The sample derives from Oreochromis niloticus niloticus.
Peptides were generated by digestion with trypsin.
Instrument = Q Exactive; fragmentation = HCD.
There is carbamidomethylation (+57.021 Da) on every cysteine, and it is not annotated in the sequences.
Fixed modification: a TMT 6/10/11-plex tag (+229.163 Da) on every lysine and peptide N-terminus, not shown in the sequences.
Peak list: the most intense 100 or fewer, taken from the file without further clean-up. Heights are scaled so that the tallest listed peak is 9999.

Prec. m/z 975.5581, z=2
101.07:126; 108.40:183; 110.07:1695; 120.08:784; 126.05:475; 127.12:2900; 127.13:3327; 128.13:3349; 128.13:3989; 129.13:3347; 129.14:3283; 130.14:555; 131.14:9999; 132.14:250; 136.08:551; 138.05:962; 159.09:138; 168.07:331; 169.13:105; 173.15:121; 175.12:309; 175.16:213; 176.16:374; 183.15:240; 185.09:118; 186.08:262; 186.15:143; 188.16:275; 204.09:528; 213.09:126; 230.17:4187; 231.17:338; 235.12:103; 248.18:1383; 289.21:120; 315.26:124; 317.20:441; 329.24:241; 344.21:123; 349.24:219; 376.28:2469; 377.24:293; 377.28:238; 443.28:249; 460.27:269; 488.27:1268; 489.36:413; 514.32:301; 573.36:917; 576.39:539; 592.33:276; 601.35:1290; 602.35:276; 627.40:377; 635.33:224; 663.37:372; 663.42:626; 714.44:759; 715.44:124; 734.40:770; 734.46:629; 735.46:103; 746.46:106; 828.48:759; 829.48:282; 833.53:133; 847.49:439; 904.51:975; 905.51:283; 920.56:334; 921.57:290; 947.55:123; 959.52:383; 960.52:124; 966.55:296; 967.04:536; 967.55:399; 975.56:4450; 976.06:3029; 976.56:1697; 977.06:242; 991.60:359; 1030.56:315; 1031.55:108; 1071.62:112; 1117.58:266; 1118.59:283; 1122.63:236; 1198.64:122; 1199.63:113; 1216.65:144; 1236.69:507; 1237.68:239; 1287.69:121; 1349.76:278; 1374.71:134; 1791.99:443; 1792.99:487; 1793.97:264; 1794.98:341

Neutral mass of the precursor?
In daltons, 1949.102, from (m/z − 1.00728) × 2.

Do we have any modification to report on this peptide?
Negative.

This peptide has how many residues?
It contains 15 residues.

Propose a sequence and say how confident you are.
  SGNIINMASVASSIK (confidence 0.99)

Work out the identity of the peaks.
131.14 tag reporter
975.56 precursor^2
230.17 tag ion
128.13 tag reporter
128.13 tag reporter
129.13 tag reporter
127.13 tag reporter
129.14 tag reporter
976.06 precursor^2+i
127.12 tag reporter
376.28 y1
976.56 precursor^2+2i
601.35 b4
488.27 b3
573.36 a4
714.44 b5
828.48 b6
734.46 y5
663.42 y4
130.14 tag reporter
576.39 y3
967.04 precursor-NH3^2
1236.69 y10
317.20 b1
489.36 y2
967.55 precursor-NH3^2+i
959.52 b7
991.60 y8
231.17 tag ion+i
920.56 y7
1030.56 b8
966.55 precursor-H2O^2
921.57 y7+i
1118.59 b9+i
829.48 b6+i
1349.76 y11
602.35 b4+i
460.27 a3
1117.58 b9
132.14 tag reporter+i
977.06 precursor^2+3i
1237.68 y10+i
377.28 y1+i
1122.63 y9
1216.65 b10
1374.71 b12
833.53 y6
960.52 b7+i
715.44 b5+i
1198.64 b10-H2O
1287.69 b11
289.21 a1
1199.63 b10-H2O+i
1031.55 b8+i
735.46 y5+i
Apparently also in the isolation window: NVALYNNNHPDFPMPIDQLEK, 3+, precursor 976.51. Ions: b2 443.28, b3 514.32, b4 627.40, y4 746.46, b6 904.51, y7 1071.62